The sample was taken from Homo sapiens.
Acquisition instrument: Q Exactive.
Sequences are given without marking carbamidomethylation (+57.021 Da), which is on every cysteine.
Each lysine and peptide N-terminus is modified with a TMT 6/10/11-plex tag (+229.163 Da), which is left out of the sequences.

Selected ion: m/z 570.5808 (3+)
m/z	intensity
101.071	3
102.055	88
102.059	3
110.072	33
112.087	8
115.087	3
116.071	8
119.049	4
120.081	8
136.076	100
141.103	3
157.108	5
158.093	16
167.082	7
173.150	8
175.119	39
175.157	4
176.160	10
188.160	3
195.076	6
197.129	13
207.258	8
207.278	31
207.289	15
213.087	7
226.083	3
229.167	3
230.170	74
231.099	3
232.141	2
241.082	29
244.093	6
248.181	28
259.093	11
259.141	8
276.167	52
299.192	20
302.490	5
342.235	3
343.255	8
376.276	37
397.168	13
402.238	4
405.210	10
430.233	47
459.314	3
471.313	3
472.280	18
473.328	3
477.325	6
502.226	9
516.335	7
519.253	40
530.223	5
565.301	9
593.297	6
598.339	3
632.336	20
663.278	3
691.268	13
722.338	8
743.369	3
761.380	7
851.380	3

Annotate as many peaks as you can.
imm E = 102.055; imm R-NH3 = 112.087; imm Y = 136.076; y1-H2O = 157.108; y1-NH3 = 158.093; y1 = 175.119; int ET-H2O = 213.087; int NE-H2O = 226.083; cleaved tag = 230.170; int ET = 231.099; int EE-H2O = 241.082; int NE = 244.093; int EE = 259.093; y2-NH3 = 259.141; y2 = 276.167; b1 = 397.168; y3 = 405.210; b2-H3PO4 = 430.233; y4-NH3 = 502.226; y4 = 519.253; b3-H3PO4 = 593.297; y5 = 632.336; a3 = 663.278; b3 = 691.268; b4-H3PO4 = 722.338; y6-H2O = 743.369; y6 = 761.380; b5-H3PO4 = 851.380

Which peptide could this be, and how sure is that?
* S(ph)MYEEEINETR - secure

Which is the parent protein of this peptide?
Lamin-B1 (LMNB1, P20700), residues 210 to 220.

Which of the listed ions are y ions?
y1, y2, y3, y4, y5 and y6.